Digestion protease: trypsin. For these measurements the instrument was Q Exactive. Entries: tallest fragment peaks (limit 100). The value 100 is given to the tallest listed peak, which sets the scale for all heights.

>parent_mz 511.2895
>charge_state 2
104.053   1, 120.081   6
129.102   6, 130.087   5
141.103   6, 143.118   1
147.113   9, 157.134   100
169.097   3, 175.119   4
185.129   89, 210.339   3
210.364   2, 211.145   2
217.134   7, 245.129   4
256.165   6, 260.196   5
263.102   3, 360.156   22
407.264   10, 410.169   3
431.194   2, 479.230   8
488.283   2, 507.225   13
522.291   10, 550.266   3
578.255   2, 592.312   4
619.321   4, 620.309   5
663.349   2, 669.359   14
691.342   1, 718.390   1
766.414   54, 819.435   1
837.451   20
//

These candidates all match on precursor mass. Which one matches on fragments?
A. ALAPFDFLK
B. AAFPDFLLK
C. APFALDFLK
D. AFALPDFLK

Option A, ALAPFDFLK. Number of matched b and y ions: 9 for A, 2 for B, 5 for C and 4 for D.

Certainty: almost certain, 99%
Fragment assignments: [(147.113, "y(1)"), (260.196, "y(2)"), (407.264, "y(3)"), (522.291, "y(4)"), (669.359, "y(5)"), (766.414, "y(6)"), (837.451, "y(7)"), (185.129, "b(2)"), (256.165, "b(3)"), (129.102, "y(1)-H2O"), (130.087, "y(1)-NH3"), (819.435, "y(7)-H2O"), (157.134, "a(2)"), (141.103, "internal AP-CO"), (169.097, "internal AP"), (217.134, "internal PF-CO"), (245.129, "internal PF"), (263.102, "internal FD"), (360.156, "internal PFD"), (410.169, "internal FDF"), (431.194, "internal APFD"), (507.225, "internal PFDF"), (620.309, "internal PFDFL"), (120.081, "immonium F")]